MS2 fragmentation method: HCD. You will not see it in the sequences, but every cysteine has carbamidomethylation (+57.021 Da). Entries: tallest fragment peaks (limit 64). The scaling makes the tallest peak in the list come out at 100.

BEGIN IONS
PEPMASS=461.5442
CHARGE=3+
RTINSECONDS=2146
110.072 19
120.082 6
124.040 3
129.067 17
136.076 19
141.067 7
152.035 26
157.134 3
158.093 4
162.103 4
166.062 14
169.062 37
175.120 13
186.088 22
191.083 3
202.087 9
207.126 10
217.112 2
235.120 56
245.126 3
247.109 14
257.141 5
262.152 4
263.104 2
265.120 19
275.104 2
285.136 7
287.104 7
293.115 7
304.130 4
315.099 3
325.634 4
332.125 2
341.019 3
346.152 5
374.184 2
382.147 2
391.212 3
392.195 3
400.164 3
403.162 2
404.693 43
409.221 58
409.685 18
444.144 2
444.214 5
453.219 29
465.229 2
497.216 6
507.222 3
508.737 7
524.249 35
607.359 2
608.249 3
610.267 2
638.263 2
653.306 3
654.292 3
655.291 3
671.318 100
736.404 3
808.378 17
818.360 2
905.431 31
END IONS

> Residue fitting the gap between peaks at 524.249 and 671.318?
Gap 147.069: phenylalanine (F), residue mass 147.068.

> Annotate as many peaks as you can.
175.120 [y1+ +R], 262.152 [y2+ +S], 409.221 [y3+ +F], 524.249 [y4+ +D], 671.318 [y5+ +F], 808.378 [y6+ +H], 404.693 [y6++], 905.431 [y7+ +P], 453.219 [y7++], 186.088 [b2+ +GQ], 245.126 [y2-NH3+], 391.212 [y3-H2O+], 392.195 [y3-NH3+], 507.222 [y4-NH3+], 653.306 [y5-H2O+], 654.292 [y5-NH3+], 444.214 [y7-H2O++], 508.737 [y8-H2O++], 169.062 [b2-NH3+], 332.125 [b3-NH3+], 158.093 [a2+], 207.126 [int. PH-CO], 235.120 [int. PH], 257.141 [int. HF-CO], 263.104 [int. FD], 265.120 [int. YE-CO], 275.104 [int. YE-H2O], 285.136 [int. HF], 293.115 [int. YE], 400.164 [int. HFD], 497.216 [int. PHFD], 110.072 [imm. H], 120.082 [imm. F], 136.076 [imm. Y]

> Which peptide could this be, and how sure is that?
GQYEPHFDFSR (confident, 99%)

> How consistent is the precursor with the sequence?
Using the theoretical m/z of 461.5423, one obtains an error of +4.1 ppm.

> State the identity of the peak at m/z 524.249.
The ion y4+ accounts for m/z 524.249: the last 4 residues (DFSR), charge 1+.

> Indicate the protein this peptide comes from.
Prolyl 4-hydroxylase subunit alpha-2 (P4HA2, O15460), residues 425 to 435.